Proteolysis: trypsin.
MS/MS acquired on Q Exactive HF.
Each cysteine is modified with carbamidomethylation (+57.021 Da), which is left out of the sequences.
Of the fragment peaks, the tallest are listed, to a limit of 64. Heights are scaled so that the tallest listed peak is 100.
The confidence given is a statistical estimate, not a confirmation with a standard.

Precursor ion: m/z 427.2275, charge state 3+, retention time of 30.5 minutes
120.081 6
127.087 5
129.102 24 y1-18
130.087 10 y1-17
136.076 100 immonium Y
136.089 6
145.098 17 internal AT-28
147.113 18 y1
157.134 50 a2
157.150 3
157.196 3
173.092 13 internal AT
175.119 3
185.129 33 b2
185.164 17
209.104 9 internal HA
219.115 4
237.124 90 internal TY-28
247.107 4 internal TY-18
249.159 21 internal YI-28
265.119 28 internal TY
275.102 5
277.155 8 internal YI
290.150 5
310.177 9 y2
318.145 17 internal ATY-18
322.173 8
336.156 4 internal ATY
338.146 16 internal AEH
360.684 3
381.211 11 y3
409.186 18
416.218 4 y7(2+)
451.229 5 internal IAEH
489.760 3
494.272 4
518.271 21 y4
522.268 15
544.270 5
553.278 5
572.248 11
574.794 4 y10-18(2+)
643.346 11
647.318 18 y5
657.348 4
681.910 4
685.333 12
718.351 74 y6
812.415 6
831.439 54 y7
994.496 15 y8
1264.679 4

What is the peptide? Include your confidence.
IATYIAEHAYK
Reliability: 99%
Runners-up: -

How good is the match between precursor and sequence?
By calculation the m/z is 427.2276, which means an error of -0.1 ppm.

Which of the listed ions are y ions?
y1, y2, y3, y4, y5, y6, y7 and y8.